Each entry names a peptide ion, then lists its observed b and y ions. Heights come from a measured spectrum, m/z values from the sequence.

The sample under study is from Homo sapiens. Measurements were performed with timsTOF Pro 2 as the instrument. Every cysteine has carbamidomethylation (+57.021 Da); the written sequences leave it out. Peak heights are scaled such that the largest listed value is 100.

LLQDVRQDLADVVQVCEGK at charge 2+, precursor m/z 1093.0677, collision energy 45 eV
mz:968.516 | abundance:71 | id:b8
mz:918.471 | abundance:98 | id:y8
mz:819.403 | abundance:89 | id:y7
mz:592.276 | abundance:86 | id:y5
mz:493.208 | abundance:90 | id:y4
mz:204.134 | abundance:100 | id:y2

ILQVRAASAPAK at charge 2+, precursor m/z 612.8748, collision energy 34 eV
mz:1111.658 | abundance:3 | id:y11
mz:1078.637 | abundance:22 | id:b11
mz:1007.600 | abundance:4 | id:b10
mz:998.574 | abundance:11 | id:y10
mz:910.547 | abundance:100 | id:b9
mz:870.516 | abundance:5 | id:y9
mz:839.510 | abundance:13 | id:b8
mz:771.447 | abundance:19 | id:y8
mz:752.478 | abundance:13 | id:b7
mz:681.441 | abundance:7 | id:b6
mz:615.346 | abundance:4 | id:y7
mz:610.404 | abundance:7 | id:b5
mz:473.272 | abundance:20 | id:y5
mz:454.302 | abundance:7 | id:b4
mz:386.240 | abundance:22 | id:y4
mz:355.234 | abundance:13 | id:b3
mz:315.203 | abundance:44 | id:y3
mz:227.175 | abundance:14 | id:b2
mz:218.150 | abundance:8 | id:y2

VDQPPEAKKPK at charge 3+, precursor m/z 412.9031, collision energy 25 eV
mz:894.541 | abundance:52 | id:y8
mz:797.488 | abundance:61 | id:y7
mz:700.435 | abundance:38 | id:y6
mz:571.393 | abundance:54 | id:y5
mz:569.317 | abundance:60 | id:y10^2
mz:497.272 | abundance:48 | id:b9^2
mz:447.774 | abundance:70 | id:y8^2
mz:399.248 | abundance:100 | id:y7^2
mz:372.261 | abundance:51 | id:y3

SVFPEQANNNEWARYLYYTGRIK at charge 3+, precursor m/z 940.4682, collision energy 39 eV
mz:1317.148 | abundance:30 | id:y21^2
mz:1243.614 | abundance:20 | id:y20^2
mz:1195.088 | abundance:39 | id:y19^2
mz:1130.567 | abundance:41 | id:y18^2
mz:1066.537 | abundance:69 | id:y17^2
mz:916.976 | abundance:100 | id:y14^2
mz:900.494 | abundance:27 | id:y7
mz:873.410 | abundance:11 | id:b8
mz:859.954 | abundance:57 | id:y13^2
mz:795.433 | abundance:28 | id:y12^2
mz:759.367 | abundance:30 | id:b7
mz:666.875 | abundance:51 | id:y10^2
mz:560.271 | abundance:60 | id:b5
mz:473.319 | abundance:37 | id:y4
mz:431.229 | abundance:49 | id:b4
mz:334.176 | abundance:47 | id:b3

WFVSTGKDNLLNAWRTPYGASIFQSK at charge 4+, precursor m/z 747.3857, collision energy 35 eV
mz:1261.658 | abundance:52 | id:b11
mz:1183.616 | abundance:23 | id:y21^2
mz:1148.573 | abundance:28 | id:b10
mz:1091.058 | abundance:69 | id:y19^2
mz:1035.489 | abundance:33 | id:b9
mz:921.446 | abundance:25 | id:b8
mz:919.981 | abundance:52 | id:y16^2
mz:863.439 | abundance:40 | id:y15^2
mz:837.446 | abundance:25 | id:y8
mz:806.420 | abundance:59 | id:b7
mz:806.418 | abundance:49 | id:y14^2
mz:780.425 | abundance:19 | id:y7
mz:770.899 | abundance:44 | id:y13^2
mz:709.388 | abundance:70 | id:y6
mz:688.354 | abundance:44 | id:b12^2
mz:677.859 | abundance:73 | id:y12^2
mz:622.356 | abundance:37 | id:y5
mz:621.303 | abundance:51 | id:b5
mz:518.248 | abundance:45 | id:b9^2
mz:509.272 | abundance:100 | id:y4
mz:433.223 | abundance:20 | id:b3
mz:419.227 | abundance:66 | id:y8^2
mz:362.203 | abundance:44 | id:y3
mz:334.155 | abundance:31 | id:b2

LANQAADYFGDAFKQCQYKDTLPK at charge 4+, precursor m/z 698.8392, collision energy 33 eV
mz:1280.630 | abundance:55 | id:y10
mz:1218.550 | abundance:36 | id:b21^2
mz:1183.560 | abundance:47 | id:y20^2
mz:1166.511 | abundance:43 | id:b11
mz:1148.041 | abundance:36 | id:y19^2
mz:1112.523 | abundance:51 | id:y18^2
mz:1055.009 | abundance:70 | id:y17^2
mz:992.541 | abundance:28 | id:y8
mz:973.477 | abundance:100 | id:y16^2
mz:899.943 | abundance:78 | id:y15^2
mz:871.433 | abundance:47 | id:y14^2
mz:864.483 | abundance:32 | id:y7
mz:847.394 | abundance:55 | id:b8
mz:820.889 | abundance:76 | id:b15^2
mz:813.919 | abundance:63 | id:y13^2
mz:778.401 | abundance:69 | id:y12^2
mz:704.866 | abundance:49 | id:y11^2
mz:701.419 | abundance:37 | id:y6
mz:684.331 | abundance:60 | id:b7
mz:640.819 | abundance:72 | id:y10^2
mz:573.324 | abundance:40 | id:y5
mz:498.267 | abundance:50 | id:b5
mz:458.297 | abundance:57 | id:y4
mz:427.230 | abundance:47 | id:b4
mz:299.171 | abundance:51 | id:b3

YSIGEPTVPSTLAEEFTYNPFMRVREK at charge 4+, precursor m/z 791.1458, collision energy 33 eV
mz:1445.716 | abundance:6 | id:b14
mz:1316.673 | abundance:10 | id:b13
mz:1306.662 | abundance:9 | id:y22^2
mz:1245.636 | abundance:17 | id:b12
mz:1207.612 | abundance:10 | id:y20^2
mz:1158.078 | abundance:36 | id:y19^2
mz:1132.552 | abundance:19 | id:b11
mz:1109.552 | abundance:22 | id:y18^2
mz:1066.036 | abundance:20 | id:y17^2
mz:1062.588 | abundance:13 | id:y8
mz:1031.504 | abundance:9 | id:b10
mz:1015.512 | abundance:34 | id:y16^2
mz:958.970 | abundance:74 | id:y15^2
mz:944.472 | abundance:14 | id:b9
mz:923.451 | abundance:74 | id:y14^2
mz:858.930 | abundance:52 | id:y13^2
mz:847.420 | abundance:91 | id:b8
mz:794.409 | abundance:35 | id:y12^2
mz:748.351 | abundance:24 | id:b7
mz:720.874 | abundance:100 | id:y11^2
mz:670.351 | abundance:70 | id:y10^2
mz:647.304 | abundance:12 | id:b6
mz:588.819 | abundance:21 | id:y9^2
mz:550.251 | abundance:85 | id:b5
mz:531.797 | abundance:24 | id:y8^2
mz:421.208 | abundance:22 | id:b4
mz:364.187 | abundance:22 | id:b3
mz:251.103 | abundance:29 | id:b2

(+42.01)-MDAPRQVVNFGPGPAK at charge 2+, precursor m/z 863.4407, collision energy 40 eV
mz:1257.604 | abundance:83 | id:b11
mz:939.472 | abundance:51 | id:b8
mz:787.410 | abundance:44 | id:y8
mz:673.367 | abundance:99 | id:y7
mz:613.276 | abundance:82 | id:b5
mz:526.298 | abundance:83 | id:y6
mz:469.277 | abundance:81 | id:y5
mz:289.085 | abundance:100 | id:b2

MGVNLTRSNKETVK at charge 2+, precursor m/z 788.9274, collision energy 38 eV
mz:1289.717 | abundance:82 | id:y11
mz:1230.626 | abundance:89 | id:b11
mz:1175.674 | abundance:54 | id:y10
mz:1101.583 | abundance:58 | id:b10
mz:859.445 | abundance:82 | id:b8
mz:805.441 | abundance:62 | id:y7
mz:402.181 | abundance:88 | id:b4
mz:288.138 | abundance:100 | id:b3